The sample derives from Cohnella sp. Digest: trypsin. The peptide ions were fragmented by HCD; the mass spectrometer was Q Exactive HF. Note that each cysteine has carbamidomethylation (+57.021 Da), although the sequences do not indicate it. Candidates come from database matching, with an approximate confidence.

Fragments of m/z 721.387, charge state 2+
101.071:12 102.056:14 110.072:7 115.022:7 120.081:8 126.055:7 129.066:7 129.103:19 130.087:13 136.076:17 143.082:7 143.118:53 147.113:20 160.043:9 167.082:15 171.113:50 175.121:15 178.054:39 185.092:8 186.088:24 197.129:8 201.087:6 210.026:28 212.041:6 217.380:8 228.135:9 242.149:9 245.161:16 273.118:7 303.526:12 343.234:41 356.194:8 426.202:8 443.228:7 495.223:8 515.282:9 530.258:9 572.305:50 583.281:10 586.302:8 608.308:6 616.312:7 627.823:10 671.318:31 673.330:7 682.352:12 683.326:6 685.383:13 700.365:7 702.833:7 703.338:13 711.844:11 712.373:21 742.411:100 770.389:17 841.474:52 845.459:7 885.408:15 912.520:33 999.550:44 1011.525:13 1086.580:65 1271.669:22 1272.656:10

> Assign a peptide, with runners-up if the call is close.
GIGQSSAVGIGGDPVK - confident, 99%

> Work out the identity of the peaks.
[(147.113, "y1"), (343.234, "y3"), (515.282, "y5"), (572.305, "y6"), (685.383, "y7"), (742.411, "y8"), (841.474, "y9"), (912.520, "y10"), (999.550, "y11"), (1086.580, "y12"), (1271.669, "y14"), (171.113, "b2"), (228.135, "b3"), (356.194, "b4"), (443.228, "b5"), (530.258, "b6"), (700.365, "b8"), (129.103, "y1-H2O"), (130.087, "y1-NH3"), (627.823, "y14-NH3++"), (426.202, "b5-NH3"), (583.281, "b7-H2O"), (682.352, "b8-H2O"), (143.118, "a2"), (186.088, "int GQ"), (197.129, "int PV"), (273.118, "int GQS"), (101.071, "imm. Q")]

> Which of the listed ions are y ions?
y1, y3, y5, y6, y7, y8, y9, y10, y11, y12 and y14.

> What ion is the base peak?
m/z 742.411 represents y8, namely the last 8 residues (GIGGDPVK), charge 1+.